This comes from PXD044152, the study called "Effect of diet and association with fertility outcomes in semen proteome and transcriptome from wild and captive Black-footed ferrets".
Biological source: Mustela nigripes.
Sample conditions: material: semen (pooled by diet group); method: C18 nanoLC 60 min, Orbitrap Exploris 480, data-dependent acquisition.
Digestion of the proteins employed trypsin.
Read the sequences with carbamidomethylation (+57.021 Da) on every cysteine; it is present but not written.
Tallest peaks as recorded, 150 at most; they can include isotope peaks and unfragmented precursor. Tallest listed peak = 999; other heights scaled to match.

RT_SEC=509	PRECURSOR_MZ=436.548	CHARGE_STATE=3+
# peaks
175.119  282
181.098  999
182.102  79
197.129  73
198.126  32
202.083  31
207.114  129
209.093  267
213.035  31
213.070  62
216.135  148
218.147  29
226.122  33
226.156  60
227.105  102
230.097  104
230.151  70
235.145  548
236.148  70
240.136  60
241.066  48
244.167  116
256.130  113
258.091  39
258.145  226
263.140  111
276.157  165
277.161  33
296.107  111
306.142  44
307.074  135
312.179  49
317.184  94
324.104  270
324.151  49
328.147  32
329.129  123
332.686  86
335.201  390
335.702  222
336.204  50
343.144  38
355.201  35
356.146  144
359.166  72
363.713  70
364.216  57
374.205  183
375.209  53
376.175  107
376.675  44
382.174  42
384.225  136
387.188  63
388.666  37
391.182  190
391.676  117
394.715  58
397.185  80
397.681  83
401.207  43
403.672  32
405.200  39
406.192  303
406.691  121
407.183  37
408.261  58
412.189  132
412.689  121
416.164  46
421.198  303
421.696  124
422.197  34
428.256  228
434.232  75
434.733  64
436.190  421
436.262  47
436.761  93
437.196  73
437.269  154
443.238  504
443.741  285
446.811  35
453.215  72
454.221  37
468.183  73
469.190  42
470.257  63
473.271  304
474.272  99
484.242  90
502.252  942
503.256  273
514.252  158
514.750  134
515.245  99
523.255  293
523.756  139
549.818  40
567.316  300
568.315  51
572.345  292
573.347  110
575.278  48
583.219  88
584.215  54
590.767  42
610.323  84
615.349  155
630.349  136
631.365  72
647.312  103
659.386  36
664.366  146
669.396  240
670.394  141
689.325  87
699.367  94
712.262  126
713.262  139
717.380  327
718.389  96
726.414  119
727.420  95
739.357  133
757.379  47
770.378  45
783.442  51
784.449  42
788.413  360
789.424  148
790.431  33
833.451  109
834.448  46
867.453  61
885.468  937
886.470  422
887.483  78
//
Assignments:
502.252  y4
885.468  y8
235.145  a2
443.238  y8^2
886.470  y8 M+1
788.413  y7
717.380  y6
523.255  y9^2
443.741  y8^2 M+1
503.256  y4 M+1
258.145  y2-18
276.157  y2
514.252  y9-18^2
356.146  internal PEE
523.756  y9^2 M+1
384.225  internal PASK
630.349  y5
514.750  y9-18^2 M+1
329.129  internal CPA
256.130  internal PAS
263.140  b2
718.389  y6 M+1
699.367  y6-18
484.242  y4-18
610.323  internal PASKPE
434.232  y8-18^2
236.148  a2 M+1
434.733  y8-18^2 M+1
387.188  y3-18
867.453  y8-18
394.715  y7^2
416.164  internal CPAS
405.200  y3
355.201  internal KPE
277.161  y2 M+1
Shortlist: {"VYCPASKPEEK": "99%"}
Formula: C57H90N14O19S
Intensity explained: 38%
Backbone bonds with an ion: 8 of 10
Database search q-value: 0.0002
Precursor neutral mass: 1306.622 Da